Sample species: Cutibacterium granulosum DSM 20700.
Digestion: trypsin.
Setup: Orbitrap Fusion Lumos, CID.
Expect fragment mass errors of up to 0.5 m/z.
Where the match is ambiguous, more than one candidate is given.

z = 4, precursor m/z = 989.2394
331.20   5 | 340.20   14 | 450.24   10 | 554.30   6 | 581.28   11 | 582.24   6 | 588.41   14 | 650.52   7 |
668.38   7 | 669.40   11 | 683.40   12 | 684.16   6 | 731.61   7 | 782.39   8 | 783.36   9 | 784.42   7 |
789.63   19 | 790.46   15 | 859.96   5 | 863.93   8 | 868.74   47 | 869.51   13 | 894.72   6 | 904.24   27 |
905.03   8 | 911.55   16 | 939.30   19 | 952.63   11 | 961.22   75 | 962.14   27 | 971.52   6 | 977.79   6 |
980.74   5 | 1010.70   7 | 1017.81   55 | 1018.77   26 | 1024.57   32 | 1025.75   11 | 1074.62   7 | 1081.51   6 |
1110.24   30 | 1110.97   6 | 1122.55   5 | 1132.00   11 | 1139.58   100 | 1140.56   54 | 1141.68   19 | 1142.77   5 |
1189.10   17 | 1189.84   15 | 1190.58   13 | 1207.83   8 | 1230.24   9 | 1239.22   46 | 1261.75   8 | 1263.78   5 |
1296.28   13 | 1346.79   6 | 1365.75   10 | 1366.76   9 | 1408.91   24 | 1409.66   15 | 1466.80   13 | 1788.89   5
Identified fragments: 331.20 = y2, 450.24 = b4, 581.28 = b5, 588.41 = y4, 650.52 = b6-H2O, 668.38 = b6, 683.40 = b12^2+, 783.36 = b7, 789.63 = b14^2+, 863.93 = y22^3+, 868.74 = y14^2+, 904.24 = y15^2+ or b16^2+, 911.55 = b8, 939.30 = y24^3+, 961.22 = b17^2+, 977.79 = y25^3+, 1017.81 = y17^2+ or b18^2+, 1024.57 = b9, 1025.75 = b9 iso1, 1110.24 = b20^2+, 1132.00 = y19^2+, 1139.58 = b10, 1140.56 = b10 iso1, 1189.10 = y20^2+, 1365.75 = b12, 1366.76 = b12 iso1
Proposed sequence: HLQAMSDQLDPELVDDLLNAPQLTEHDLVDQERR (prob. 0.99)
Elemental formula: C167H269N49O60S; Precursor error: +1.5 ppm; Share of listed intensity explained: 60%; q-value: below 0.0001; Order not shown by the fragments: H1-A4, P11-E12, L13-V14, D16-L17, L18-A20, P21-D30, Q31-E32